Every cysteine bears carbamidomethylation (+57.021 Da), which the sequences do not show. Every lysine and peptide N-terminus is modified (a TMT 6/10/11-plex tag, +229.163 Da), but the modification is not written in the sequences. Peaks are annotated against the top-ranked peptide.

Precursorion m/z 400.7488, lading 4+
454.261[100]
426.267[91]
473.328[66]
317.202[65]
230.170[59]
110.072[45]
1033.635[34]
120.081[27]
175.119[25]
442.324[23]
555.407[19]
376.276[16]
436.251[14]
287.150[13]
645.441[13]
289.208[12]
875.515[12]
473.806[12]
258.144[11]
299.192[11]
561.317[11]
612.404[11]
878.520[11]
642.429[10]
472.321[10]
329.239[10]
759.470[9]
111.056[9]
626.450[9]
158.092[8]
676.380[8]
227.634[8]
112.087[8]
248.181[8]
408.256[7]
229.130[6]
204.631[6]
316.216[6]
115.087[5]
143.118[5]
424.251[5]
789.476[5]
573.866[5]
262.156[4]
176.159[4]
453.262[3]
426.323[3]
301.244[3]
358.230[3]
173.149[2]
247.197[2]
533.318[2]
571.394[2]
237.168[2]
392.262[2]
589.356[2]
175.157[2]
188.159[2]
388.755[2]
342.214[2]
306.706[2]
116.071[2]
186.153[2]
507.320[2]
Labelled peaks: y1+ at 376.28, y2+ at 473.33, y2++ at 237.17, y4++ at 388.76, y6++ at 473.81, y7+ at 1033.64, y8++ at 573.87, b1+ at 317.20, b2+ at 454.26, b2++ at 227.63, y3-NH3+ at 612.40, y3-NH3++ at 306.71, y4-NH3+ at 759.47, b2-H2O+ at 436.25, a1+ at 289.21, a2+ at 426.27, int(ISG) at 258.14, Imm-H at 110.07, Imm-R-NH3 at 112.09, Imm-F at 120.08, cleaved tag at 230.17
Suggested sequence: SHISGIFRPK
Match confidence: high, 99%
Theoretical neutral mass: 1598.9662 Da | Precursor error: -0.1 ppm | Share of listed intensity explained: 67% | Cleavages seen: 7 of 9 | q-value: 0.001 | From protein: Tyrosine-protein kinase Fes/Fps (FES, P07332)

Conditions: The sample originates from Homo sapiens. Kinobeads competition pull-down with PARP inhibitors (olaparib, talazoparib, niraparib) in a lysate mix of human cell lines and placenta, in a 9-point dose-response with TMT quantification. The aim is to find kinase off-targets of each inhibitor. For digestion, trypsin was used.